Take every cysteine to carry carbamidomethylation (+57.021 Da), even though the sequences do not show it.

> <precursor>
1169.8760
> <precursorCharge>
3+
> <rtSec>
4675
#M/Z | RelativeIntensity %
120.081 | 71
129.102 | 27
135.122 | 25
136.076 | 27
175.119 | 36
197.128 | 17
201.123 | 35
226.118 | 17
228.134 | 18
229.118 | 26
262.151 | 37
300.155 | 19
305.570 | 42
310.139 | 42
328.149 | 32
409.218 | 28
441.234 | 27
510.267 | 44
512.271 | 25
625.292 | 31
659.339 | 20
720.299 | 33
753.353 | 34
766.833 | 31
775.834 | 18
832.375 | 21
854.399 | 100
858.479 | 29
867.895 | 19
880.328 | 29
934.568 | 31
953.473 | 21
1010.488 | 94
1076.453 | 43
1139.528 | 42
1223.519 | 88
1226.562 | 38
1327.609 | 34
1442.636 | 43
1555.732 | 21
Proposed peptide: CYGPLECPVFPTELAFALDTSEGVTQDTFSR
Estimated confidence: 99%
Could also be: none close
Elemental formula: C155H231N37O52S2; Calculated mass: 3506.6010 Da; Error: +1.5 ppm; Matched intensity: 80%; Cleavages seen: 18 of 30; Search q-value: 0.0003; Protein: Collagen alpha-3(VI) chain (Col6a3, E9PWQ3); Precursor neutral mass: 3506.606 Da; Residues the ladder does not order: C1-E6, P8-V9, P11-A17
Annotated peaks:
- 175.119: y1
- 262.151: y2
- 409.218: y3
- 510.267: y4
- 625.292: y5
- 753.353: y6
- 854.399: y7
- 953.473: y8
- 1010.488: y9
- 1139.528: y10
- 1226.562: y11
- 1327.609: y12
- 1442.636: y13
- 1555.732: y14
- 720.299: b6
- 880.328: b7
- 1076.453: b9
- 1223.519: b10
- 197.128: internal PV
- 201.123: internal VT
- 229.118: internal LD
- 300.155: internal ALD
- 310.139: internal PTE-H2O
- 328.149: internal PTE
- 441.234: internal PTEL
- 512.271: internal PTELA
- 659.339: internal PTELAF
- 120.081: F immonium
- 136.076: Y immonium

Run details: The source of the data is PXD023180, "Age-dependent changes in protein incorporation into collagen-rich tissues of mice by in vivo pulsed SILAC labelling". The sample was taken from Mus musculus. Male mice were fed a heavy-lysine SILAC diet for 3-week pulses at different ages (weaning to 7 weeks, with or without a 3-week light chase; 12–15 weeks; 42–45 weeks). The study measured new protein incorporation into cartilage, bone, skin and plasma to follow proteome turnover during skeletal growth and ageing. Sample conditions: treatment: pulsed SILAC heavy lysine diet. Protein cleavage by trypsin. Fragmented using HCD.